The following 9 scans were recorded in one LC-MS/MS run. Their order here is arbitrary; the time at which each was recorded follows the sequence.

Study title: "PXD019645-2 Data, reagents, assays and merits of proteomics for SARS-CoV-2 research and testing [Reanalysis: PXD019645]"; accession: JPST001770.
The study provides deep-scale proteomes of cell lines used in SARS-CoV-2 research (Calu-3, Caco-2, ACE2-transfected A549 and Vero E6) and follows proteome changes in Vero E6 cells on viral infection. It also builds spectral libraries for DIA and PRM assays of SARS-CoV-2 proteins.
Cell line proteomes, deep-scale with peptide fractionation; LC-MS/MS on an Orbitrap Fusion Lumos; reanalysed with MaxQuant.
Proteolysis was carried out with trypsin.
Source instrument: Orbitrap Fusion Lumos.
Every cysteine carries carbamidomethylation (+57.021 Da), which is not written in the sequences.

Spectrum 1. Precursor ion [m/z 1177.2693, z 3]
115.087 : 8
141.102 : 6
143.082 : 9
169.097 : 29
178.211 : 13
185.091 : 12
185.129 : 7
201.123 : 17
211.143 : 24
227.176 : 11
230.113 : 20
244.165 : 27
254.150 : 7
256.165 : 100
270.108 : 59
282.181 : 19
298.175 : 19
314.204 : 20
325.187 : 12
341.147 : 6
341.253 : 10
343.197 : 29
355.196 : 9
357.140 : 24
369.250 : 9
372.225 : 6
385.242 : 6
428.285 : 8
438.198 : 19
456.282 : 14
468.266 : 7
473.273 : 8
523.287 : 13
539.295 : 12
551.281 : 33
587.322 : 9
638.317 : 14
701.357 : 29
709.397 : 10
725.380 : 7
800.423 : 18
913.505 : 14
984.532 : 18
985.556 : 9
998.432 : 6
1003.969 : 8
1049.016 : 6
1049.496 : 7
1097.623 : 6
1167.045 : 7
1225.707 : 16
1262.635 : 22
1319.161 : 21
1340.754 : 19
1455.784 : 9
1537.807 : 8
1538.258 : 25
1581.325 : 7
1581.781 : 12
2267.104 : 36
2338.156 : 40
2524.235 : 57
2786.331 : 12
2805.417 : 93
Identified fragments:
ion	m/z
a2	115.087
int PA-CO	141.102
b2	143.082
int PA	169.097
int SP	185.091
int AL	185.129
int LS	201.123
int LL	227.176
int TQ	230.113
y2	244.165
b3	256.165
int PGD	270.108
int PAI	282.181
int LSP	298.175
int GDPA	341.147
a4	341.253
y3-NH3	355.196
int SPGD	357.140
b4	369.250
y3	372.225
int ALLS	385.242
a5	428.285
int PGDPA	438.198
b5	456.282
y4	473.273
int PAIWA	539.295
int PGDPAI	551.281
y5	587.322
y6	701.357
b8	725.380
y7	800.423
y8	913.505
y9	984.532
y19++	1049.016
y10	1097.623
y11	1225.707
y23++	1262.635
y24++	1319.161
y12	1340.754
y13	1455.784
y21	2267.104
y22	2338.156
y23	2524.235
y26	2805.417
Candidate: AALLSPGDPAIWAGLMAACHADDKLALVNNTQPK (prob. 99%)
Recorded at 15.8 min

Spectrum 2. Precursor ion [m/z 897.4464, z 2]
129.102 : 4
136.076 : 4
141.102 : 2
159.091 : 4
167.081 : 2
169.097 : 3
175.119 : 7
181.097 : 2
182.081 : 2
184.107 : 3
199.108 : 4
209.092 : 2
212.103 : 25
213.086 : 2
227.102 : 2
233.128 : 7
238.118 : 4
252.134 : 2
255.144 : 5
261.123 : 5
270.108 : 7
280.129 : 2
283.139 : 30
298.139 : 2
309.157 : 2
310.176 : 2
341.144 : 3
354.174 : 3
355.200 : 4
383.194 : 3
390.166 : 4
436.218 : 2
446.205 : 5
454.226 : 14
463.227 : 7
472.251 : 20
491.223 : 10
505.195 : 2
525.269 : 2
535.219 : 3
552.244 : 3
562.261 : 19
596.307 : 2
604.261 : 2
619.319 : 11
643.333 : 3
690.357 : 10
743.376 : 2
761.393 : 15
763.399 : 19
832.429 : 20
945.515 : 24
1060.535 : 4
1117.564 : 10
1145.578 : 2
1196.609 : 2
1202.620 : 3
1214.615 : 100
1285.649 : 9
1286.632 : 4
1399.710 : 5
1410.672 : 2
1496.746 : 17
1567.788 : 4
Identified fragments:
ion	m/z
int PA-CO	141.102
int PA	169.097
y1	175.119
int PN-CO	184.107
a2	199.108
b2-H2O	209.092
int PN	212.103
b2	227.102
int PGD	270.108
b3-H2O	280.129
int APN	283.139
b3	298.139
int APGD	341.144
int APNA	354.174
int PGDI	383.194
int PGDIA	454.226
y4	472.251
b5-H2O	491.223
int PGDIAA	525.269
int PNAPGD	552.244
b6-H2O	562.261
y5	619.319
y13++	643.333
y6	690.357
y7-H2O	743.376
y7	761.393
y8	832.429
y9	945.515
y10	1060.535
y11	1117.564
y12-H2O	1196.609
y12	1214.615
y13	1285.649
y15	1496.746
y16	1567.788
Candidate: EPAPNAPGDIAAAFPAER (prob. 99%)
Recorded at 11.7 min

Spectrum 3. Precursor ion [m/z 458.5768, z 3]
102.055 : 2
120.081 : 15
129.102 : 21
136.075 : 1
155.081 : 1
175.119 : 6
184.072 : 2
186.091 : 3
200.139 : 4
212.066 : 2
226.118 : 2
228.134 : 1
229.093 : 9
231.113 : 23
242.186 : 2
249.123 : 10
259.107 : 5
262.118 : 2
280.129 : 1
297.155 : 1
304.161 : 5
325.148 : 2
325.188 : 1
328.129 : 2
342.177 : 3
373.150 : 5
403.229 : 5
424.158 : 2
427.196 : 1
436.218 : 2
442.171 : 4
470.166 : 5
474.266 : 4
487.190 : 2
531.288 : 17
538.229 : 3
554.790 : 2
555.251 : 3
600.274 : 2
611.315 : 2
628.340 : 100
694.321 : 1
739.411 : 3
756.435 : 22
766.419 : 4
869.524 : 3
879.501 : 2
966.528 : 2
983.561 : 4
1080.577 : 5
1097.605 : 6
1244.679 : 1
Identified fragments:
ion	m/z
a1	102.055
Imm-F	120.081
int PG	155.081
y1	175.119
int NI-CO	200.139
int PGA	226.118
int NI	228.134
int NN	229.093
int IK	242.186
a2	249.123
b2-H2O	259.107
int FN	262.118
y2	304.161
int PGAV	325.188
int NNI	342.177
b3-H2O	373.150
y3	403.229
y4	474.266
b4-H2O	487.190
y5	531.288
b5-H2O	600.274
y6-NH3	611.315
y6	628.340
y7-NH3	739.411
y7	756.435
y8	869.524
y9-NH3	966.528
y9	983.561
y10-NH3	1080.577
y10	1097.605
y11	1244.679
Candidate: EFNNIKPGAVER (prob. 99%)
Recorded at 6.2 min

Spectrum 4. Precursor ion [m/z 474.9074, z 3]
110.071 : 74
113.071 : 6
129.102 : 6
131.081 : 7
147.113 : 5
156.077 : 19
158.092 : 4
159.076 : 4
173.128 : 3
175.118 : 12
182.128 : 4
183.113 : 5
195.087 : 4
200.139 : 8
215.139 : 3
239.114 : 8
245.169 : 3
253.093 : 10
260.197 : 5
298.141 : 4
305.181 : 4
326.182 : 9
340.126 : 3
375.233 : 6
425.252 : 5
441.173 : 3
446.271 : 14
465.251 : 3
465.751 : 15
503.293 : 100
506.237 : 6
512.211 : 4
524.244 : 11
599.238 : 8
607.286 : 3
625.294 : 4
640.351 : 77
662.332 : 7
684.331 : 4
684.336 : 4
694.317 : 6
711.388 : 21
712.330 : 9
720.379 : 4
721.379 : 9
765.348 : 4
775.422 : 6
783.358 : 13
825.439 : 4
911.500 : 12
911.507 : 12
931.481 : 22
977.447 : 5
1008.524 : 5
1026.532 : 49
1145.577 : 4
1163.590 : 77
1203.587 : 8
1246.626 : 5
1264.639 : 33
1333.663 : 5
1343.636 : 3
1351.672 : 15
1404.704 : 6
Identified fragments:
ion	m/z
Imm-H	110.071
a2	131.081
y1-NH3	158.092
b2	159.076
y1	175.118
int HG	195.087
int TH	239.114
int HD	253.093
int HDS	340.126
y3	375.233
int STHD	441.173
y4	446.271
y5	503.293
b5	512.211
b6	599.238
y6	640.351
a7	684.331
b7-H2O	694.317
y7	711.388
b7	712.330
b8-H2O	765.348
b8	783.358
y9	911.507
b10	977.447
y10-H2O	1008.524
y10	1026.532
y11-H2O	1145.577
y11	1163.590
y12-H2O	1246.626
y12	1264.639
y13-H2O	1333.663
y13	1351.672
Candidate: ASTHDSLAHGASLR (prob. 99%)
Recorded at 3.8 min

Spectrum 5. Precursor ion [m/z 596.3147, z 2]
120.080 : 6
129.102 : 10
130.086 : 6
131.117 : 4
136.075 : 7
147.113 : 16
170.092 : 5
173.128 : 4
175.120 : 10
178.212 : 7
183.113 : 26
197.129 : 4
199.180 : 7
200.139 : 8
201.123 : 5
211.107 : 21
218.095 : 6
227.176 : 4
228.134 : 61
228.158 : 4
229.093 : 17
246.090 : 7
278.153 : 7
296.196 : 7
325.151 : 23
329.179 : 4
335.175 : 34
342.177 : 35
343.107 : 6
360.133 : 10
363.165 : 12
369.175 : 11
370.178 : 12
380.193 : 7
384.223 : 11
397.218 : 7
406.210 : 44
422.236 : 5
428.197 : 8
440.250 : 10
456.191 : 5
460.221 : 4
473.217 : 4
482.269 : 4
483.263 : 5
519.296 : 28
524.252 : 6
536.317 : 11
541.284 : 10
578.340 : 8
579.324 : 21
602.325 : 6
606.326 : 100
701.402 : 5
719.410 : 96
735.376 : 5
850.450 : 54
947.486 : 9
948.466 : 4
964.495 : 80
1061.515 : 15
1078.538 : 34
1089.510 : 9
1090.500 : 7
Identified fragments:
ion	m/z
y1-H2O	129.102
y1-NH3	130.086
y1	147.113
int LS-CO	173.128
int LS-H2O	183.113
a2	200.139
int LS	201.123
b2-NH3	211.107
int NM-CO	218.095
b2	228.134
int NN	229.093
int NM	246.090
y2	278.153
b3-NH3	325.151
int SLAG	329.179
y3	335.175
b3	342.177
int NNM	360.133
y4	406.210
b4-NH3	456.191
b4	473.217
y5	519.296
y6	606.326
y7-H2O	701.402
y7	719.410
y8	850.450
y9	964.495
y10-NH3	1061.515
y10	1078.538
Candidate: LNNMLSLAGMK (prob. 99%)
Recorded at 11.9 min

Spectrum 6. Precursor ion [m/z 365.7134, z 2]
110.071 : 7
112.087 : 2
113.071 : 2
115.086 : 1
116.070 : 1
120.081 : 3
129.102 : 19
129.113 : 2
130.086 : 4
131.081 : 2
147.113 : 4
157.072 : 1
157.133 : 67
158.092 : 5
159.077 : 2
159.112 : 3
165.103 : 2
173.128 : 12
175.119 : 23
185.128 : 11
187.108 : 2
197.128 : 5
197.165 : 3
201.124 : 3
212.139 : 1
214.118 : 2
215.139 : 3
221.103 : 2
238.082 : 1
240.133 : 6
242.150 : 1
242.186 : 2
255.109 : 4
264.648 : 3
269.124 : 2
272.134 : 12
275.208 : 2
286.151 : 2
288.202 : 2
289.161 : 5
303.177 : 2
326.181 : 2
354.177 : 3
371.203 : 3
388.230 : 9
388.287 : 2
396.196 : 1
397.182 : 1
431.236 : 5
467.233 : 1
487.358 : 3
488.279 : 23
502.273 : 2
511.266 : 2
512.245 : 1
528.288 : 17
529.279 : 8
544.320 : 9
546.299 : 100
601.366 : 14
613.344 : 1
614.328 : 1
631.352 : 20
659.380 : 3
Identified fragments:
ion	m/z
Imm-R-NH3	112.087
Imm-R	129.113
int GT-CO	131.081
a2	157.133
y1-NH3	158.092
int GT	159.077
int TV-CO	173.128
y1	175.119
b2	185.128
int TV	201.124
int VN	214.118
b3	242.150
y5-H2O++	264.648
y2-NH3	272.134
y2	289.161
y3-NH3	371.203
y3	388.230
y5-H2O	528.288
y5	546.299
y6	659.380
Candidate: ALGTVNR (prob. 98%)
Recorded at 3.6 min

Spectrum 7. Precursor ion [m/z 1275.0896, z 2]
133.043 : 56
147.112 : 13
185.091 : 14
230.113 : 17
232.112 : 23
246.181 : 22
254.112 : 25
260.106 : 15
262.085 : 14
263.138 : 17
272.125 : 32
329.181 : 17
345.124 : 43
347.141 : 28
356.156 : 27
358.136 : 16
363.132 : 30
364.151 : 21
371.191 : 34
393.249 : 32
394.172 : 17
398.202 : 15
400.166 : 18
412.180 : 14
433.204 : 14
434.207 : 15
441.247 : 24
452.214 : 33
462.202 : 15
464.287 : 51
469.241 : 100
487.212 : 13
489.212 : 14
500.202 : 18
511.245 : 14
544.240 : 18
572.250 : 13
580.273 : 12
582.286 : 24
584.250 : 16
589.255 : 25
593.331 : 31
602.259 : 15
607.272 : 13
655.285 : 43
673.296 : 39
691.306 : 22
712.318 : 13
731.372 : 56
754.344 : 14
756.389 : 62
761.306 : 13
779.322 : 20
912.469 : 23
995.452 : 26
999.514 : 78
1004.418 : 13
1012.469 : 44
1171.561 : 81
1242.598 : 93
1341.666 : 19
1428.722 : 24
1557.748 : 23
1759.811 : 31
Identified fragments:
ion	m/z
Imm-C(cam)	133.043
y1	147.112
b2-H2O	185.091
int SAA	230.113
int CV-CO	232.112
y2	246.181
int CV	260.106
int TC	262.085
int VY	263.138
int VSAA	329.181
b3-H2O	345.124
b3	363.132
int YEA	364.151
y3	393.249
a4	434.207
b4	462.202
y4	464.287
y5	593.331
b6-H2O	602.259
b7-H2O	673.296
b7	691.306
y6	756.389
y8	912.469
y9	999.514
y11	1171.561
y12	1242.598
y13	1341.666
y15	1557.748
y17	1759.811
Candidate: TTCVSAAVSDESVAGDSGVYEAFVK (prob. 99%)
Recorded at 13.1 min

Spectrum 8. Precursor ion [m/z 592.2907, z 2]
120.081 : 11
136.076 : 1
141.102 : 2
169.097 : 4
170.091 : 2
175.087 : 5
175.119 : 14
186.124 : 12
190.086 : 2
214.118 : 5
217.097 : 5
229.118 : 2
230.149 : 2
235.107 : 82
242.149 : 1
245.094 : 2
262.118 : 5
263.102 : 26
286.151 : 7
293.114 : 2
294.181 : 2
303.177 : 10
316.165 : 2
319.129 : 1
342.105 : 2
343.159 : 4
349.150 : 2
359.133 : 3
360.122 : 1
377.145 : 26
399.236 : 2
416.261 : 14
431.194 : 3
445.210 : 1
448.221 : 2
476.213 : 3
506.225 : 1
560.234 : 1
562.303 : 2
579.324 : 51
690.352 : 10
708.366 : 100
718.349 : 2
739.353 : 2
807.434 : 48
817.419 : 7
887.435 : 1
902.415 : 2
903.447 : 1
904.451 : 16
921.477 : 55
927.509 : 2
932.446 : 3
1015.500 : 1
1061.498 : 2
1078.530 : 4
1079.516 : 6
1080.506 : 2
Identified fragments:
ion	m/z
Imm-F	120.081
Imm-Y	136.076
y1	175.119
int NV-CO	186.124
int NV	214.118
int VE	229.118
a2	235.107
int IQ	242.149
b2-H2O	245.094
int FN	262.118
b2	263.102
y2-NH3	286.151
int EY	293.114
y2	303.177
int NVE	343.159
a3	349.150
b3-H2O	359.133
b3-NH3	360.122
b3	377.145
y3-NH3	399.236
y3	416.261
a4	448.221
b4	476.213
int NVEY	506.225
y4-NH3	562.303
y4	579.324
y5-H2O	690.352
y5	708.366
y6	807.434
y7-NH3	904.451
y7	921.477
Candidate: DFNVEYIQR (prob. 99%)
Recorded at 10.8 min

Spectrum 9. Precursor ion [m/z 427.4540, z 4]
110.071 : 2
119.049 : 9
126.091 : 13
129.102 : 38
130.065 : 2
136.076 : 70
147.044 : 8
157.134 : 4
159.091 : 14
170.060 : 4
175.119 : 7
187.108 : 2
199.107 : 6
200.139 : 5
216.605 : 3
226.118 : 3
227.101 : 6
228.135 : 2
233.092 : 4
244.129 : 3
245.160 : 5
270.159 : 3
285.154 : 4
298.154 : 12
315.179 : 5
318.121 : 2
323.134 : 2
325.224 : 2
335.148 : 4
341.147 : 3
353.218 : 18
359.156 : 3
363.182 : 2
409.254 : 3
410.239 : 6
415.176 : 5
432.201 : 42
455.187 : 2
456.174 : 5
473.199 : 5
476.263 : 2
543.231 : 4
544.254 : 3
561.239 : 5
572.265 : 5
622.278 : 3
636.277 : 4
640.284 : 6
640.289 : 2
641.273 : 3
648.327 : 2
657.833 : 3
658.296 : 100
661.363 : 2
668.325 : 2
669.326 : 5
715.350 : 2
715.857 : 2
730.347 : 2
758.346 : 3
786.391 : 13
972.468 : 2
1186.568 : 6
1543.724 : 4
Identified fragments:
ion	m/z
Imm-Y	136.076
Imm-W	159.091
y1	175.119
int PE-CO	199.107
y3++	216.605
int PE	227.101
int DK	244.129
int WK	315.179
y2-NH3	318.121
y2	335.148
int DKD	359.156
y3-NH3	415.176
y3	432.201
int NDKD	473.199
y4-H2O	543.231
y4	561.239
y5-H2O	640.289
y5-NH3	641.273
y10++	657.833
y5	658.296
y11++	715.350
y11++ M+1	715.857
y6	786.391
y7	972.468
y9	1186.568
y12	1543.724
Candidate: YNDKDVWKPEPCR (prob. 99%)
Recorded at 5.9 min